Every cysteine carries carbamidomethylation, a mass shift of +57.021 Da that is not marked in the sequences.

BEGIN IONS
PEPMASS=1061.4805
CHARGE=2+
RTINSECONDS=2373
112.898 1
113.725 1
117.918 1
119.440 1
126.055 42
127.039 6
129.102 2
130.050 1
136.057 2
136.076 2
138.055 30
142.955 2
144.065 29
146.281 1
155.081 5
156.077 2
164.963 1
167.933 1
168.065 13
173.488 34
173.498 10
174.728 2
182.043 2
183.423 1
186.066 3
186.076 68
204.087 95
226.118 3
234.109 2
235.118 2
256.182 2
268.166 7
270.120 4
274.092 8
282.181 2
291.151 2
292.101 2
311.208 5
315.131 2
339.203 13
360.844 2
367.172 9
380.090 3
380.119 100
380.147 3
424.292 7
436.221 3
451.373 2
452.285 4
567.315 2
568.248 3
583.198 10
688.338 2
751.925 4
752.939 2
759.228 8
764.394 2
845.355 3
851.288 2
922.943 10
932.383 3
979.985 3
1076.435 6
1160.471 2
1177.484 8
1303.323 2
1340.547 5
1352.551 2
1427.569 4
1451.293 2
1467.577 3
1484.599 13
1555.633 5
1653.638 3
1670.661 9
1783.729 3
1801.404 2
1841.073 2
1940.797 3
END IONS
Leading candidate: GPLAIDAGSYTGSSGGYNSPHN - 99%
Precursor mass error: +3.1 ppm
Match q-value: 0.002
Measured neutral mass: 2120.946 Da
Cleavage: one end was not made by the enzyme
Identified fragments: 1484.60 -> y15+, 339.20 -> b4+, 1670.66 -> y17+, 367.17 -> y3+, 1177.48 -> y12+, 424.29 -> a5+, 268.17 -> b3+, 1076.44 -> y11+, 1340.55 -> y13+, 1555.63 -> y16+, 311.21 -> a4+, 155.08 -> b2+, 270.12 -> y2+, 1427.57 -> y14+, 452.29 -> b5+, 932.38 -> y9+, 845.36 -> y8+, 568.25 -> y5+, 1653.64 -> y17-NH3+, 1783.73 -> y18+, 1467.58 -> y15-NH3+, 567.32 -> b6+, 764.39 -> b9-H2O+, 1160.47 -> y12-NH3+, 136.08 -> immonium Y

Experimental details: The digesting enzyme was trypsin. Run on Orbitrap Fusion, fragmented with HCD.